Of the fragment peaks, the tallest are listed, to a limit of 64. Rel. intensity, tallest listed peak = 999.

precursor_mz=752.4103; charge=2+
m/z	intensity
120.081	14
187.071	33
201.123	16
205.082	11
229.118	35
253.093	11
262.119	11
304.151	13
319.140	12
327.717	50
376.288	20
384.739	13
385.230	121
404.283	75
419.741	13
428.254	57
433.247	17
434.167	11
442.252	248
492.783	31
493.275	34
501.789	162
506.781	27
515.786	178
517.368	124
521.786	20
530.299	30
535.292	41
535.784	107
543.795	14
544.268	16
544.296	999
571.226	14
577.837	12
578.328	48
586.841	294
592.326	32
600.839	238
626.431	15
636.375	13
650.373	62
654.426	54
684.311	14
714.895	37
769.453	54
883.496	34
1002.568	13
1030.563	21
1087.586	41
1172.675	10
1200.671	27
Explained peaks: 205.08 = y2 +EG | 304.15 = y3 +V | 404.28 = b1 +[TMTpro]-V | 517.37 = b2 +I | 654.43 = b3 +H | 769.45 = b4 +D | 883.50 = b5 +N | 442.25 = b5++ | 1030.56 = b6 +F | 515.79 = b6++ | 1087.59 = b7 +G | 544.30 = b7++ | 1200.67 = b8 +I | 600.84 = b8++ | 650.37 = b9++ +V | 714.90 = b10++ +E | 187.07 = y2-H2O | 433.25 = b5-H2O++ | 506.78 = b6-H2O++ | 535.29 = b7-H2O++ | 535.78 = b7-NH3++ | 592.33 = b8-NH3++ | 376.29 = a1 | 626.43 = a3 | 1002.57 = a6 | 1172.68 = a8 | 201.12 = VE-CO internal | 229.12 = VE internal | 253.09 = HD internal | 262.12 = NF internal | 319.14 = NFG internal | 434.17 = DNFG internal | 120.08 = imm. F
Putative peptide: [TMTpro]-VIHDNFGIVEG
ID confidence: 99%
PTMs: a TMTpro tag on the N-terminus | Molecular formula: C62[13C]7H107N15[15N]2O20 | Monoisotopic mass: 1502.8054 Da | Mass error: +0.4 ppm | Share of listed intensity explained: 73% | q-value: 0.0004 | Termini: one end was not made by the enzyme | Stretches of unproven order: none

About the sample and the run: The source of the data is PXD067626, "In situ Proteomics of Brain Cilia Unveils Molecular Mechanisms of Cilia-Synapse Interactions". The sample was prepared from Mus musculus. Recorded for this sample: extract: streptavidin-enriched biotinylated proteins; fraction: fraction 5. Digestion of the proteins employed trypsin. For these spectra the fragmentation method was HCD.